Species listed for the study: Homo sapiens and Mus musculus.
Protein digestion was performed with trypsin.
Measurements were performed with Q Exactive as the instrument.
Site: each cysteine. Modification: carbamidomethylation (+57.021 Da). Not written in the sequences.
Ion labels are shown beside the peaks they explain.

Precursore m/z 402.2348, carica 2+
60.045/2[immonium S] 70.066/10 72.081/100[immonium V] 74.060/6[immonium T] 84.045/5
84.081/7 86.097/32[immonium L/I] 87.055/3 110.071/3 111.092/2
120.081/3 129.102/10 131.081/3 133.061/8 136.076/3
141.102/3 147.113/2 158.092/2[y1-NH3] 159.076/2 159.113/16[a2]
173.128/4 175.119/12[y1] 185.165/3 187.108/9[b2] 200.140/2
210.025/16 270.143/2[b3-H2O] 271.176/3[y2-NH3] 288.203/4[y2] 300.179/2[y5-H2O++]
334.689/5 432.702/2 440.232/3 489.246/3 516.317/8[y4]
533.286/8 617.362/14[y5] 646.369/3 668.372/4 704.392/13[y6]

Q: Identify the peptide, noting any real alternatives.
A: VSTDLLR
Reliability: firm, 98%
Lower-ranked matches: nothing close